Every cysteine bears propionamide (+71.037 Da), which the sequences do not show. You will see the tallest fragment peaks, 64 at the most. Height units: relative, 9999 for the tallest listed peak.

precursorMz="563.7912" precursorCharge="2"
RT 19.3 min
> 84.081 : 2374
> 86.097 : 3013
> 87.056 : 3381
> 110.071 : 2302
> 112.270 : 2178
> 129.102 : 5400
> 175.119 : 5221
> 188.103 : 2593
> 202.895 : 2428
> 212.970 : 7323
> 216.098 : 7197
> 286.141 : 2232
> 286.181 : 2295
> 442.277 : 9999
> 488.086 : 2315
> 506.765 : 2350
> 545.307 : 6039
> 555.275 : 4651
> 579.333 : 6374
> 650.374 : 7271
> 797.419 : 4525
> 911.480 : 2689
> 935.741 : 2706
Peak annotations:
  175.119 y1
  442.277 y4
  579.333 y5
  650.374 y6
  911.480 y8
  506.765 y9^2+
  216.098 b2
  87.056 a1
  188.103 a2
  555.275 prec-NH3^2+
  110.071 Imm-H
Candidate: NTNFAHPAVR [almost certain, 99%]
Modified residues: none
Molecular formula: C49H75N17O14
Monoisotopic mass: 1125.5679 Da
Precursor mass error: -0.1 ppm
Explained intensity: 56%
Cleavages seen: 6 of 9
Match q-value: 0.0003
Species: Bos taurus

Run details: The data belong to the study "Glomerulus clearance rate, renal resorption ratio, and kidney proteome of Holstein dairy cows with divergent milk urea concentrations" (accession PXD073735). Organism: Bos taurus. The enzyme used for digestion was trypsin. Note that the instrument was Q Exactive HF.